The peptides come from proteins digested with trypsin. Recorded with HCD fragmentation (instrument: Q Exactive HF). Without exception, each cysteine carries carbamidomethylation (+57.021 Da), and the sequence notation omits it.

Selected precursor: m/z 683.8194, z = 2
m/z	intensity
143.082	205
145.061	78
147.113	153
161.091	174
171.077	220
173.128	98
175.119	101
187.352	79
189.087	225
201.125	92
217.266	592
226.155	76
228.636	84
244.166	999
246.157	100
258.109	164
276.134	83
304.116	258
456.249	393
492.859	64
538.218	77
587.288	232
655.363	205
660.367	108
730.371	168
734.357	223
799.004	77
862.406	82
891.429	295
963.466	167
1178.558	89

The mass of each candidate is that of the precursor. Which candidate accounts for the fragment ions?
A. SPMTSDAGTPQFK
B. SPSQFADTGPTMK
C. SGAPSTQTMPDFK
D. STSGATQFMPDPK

D, i.e. STSGATQFMPDPK. b and y ions matched to peaks: 1 for A, 1 for B, 2 for C and 9 for D.

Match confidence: firm, 99%
Fragment ions:
* 145.061 = internal-SG
* 147.113 = y1
* 161.091 = a2
* 171.077 = b2-H2O
* 189.087 = b2
* 226.155 = y2-H2O
* 244.166 = y2
* 258.109 = b3-H2O
* 276.134 = internal-QF
* 456.249 = y4
* 587.288 = y5
* 734.357 = y6
* 862.406 = y7
* 963.466 = y8
* 1178.558 = y11